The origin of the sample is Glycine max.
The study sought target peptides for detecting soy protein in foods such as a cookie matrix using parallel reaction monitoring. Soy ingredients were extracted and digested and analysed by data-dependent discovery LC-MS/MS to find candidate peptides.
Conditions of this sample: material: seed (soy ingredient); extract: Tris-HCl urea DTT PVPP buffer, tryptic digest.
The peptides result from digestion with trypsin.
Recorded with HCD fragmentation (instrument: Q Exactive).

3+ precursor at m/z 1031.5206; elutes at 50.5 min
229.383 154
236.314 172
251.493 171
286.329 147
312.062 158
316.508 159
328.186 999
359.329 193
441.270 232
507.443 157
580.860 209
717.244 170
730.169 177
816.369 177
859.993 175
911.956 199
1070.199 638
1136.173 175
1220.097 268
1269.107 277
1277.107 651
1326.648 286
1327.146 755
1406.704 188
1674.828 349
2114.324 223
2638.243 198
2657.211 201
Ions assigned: y14 (1674.83), y21^2+ (1220.10), y22^2+ +N (1277.11), y23^2+ +V (1326.65), b3 +LDV (328.19), b4 +L (441.27), y23^2+ iso1 (1327.15)
Suggested sequence: LDVLVNN[Deamidated]AAEQHLTNSVEEITQQQLER (prob. 25%); alternatively LDVLVN[Deamidated]NAAEQHLTNSVEEITQQQLER (prob. 5%); alternatively another sequence or form (prob. 70%)
Too few site-determining ions to place the modification firmly.